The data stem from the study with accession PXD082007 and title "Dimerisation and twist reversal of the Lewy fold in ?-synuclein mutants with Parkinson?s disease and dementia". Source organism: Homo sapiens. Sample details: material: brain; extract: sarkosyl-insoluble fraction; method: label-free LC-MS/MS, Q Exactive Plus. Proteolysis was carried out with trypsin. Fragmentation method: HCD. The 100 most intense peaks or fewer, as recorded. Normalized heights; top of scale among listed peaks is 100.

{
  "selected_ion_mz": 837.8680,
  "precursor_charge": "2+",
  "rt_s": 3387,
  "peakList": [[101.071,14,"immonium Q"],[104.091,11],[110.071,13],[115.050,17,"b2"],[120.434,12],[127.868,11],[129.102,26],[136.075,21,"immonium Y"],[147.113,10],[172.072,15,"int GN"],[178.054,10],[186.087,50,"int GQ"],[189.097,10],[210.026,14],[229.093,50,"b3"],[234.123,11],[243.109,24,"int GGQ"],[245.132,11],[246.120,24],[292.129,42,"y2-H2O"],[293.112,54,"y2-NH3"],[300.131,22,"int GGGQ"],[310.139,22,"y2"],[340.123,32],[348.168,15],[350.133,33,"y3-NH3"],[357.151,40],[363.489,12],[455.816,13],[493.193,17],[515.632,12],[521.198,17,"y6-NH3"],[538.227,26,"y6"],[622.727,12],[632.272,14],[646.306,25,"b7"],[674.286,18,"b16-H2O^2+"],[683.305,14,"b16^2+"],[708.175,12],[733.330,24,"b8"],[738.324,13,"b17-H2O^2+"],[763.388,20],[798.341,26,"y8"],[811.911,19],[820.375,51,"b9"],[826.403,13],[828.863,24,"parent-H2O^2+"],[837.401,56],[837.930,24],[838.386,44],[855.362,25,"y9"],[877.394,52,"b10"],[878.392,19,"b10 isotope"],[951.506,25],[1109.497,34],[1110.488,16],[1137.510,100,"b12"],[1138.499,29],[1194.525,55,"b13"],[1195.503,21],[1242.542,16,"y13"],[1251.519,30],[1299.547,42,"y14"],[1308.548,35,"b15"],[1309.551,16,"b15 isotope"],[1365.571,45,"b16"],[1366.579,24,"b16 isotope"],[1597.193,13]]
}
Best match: GGNFGGRSSGPYGGGGQY
Estimated probability: 99%
Could also be: -
Formula: C71H99N23O25
Calculated monoisotopic mass: 1673.7182 Da
Share of listed intensity explained: 60%
Cleavages seen: 12 of 17
Neutral mass: 1673.721 Da
Termini: one end was not made by the enzyme
Order not shown by the fragments: G6-R7, P11-Y12, Q17-Y18